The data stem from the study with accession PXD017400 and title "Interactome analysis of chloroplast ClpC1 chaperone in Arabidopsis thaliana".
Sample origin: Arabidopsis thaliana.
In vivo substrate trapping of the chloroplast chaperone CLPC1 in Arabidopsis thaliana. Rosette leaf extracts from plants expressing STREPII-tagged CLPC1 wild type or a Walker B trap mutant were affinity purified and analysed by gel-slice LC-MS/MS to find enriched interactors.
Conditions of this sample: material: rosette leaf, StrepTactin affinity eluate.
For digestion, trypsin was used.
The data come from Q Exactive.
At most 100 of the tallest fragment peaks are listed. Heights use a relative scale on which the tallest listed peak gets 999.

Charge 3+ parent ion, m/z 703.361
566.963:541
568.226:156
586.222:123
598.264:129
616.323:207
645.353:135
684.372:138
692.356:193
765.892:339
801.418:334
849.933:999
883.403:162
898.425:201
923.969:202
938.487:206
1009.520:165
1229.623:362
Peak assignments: 801.42 [y9], 938.49 [y10 +H], 1009.52 [y11 +A], 1229.62 [y13 +GY], 765.89 [y16++ +STL], 849.93 [y18++ +PA], 923.97 [b19-H2O++]
Hits:
1. YVFPASTLGYAHGVAAGMAPK (90%)
Modified residues: none | Chemical formula: C98H146N24O26S | Theoretical neutral mass: 2107.0561 Da | Backbone bonds with an ion: 6 of 20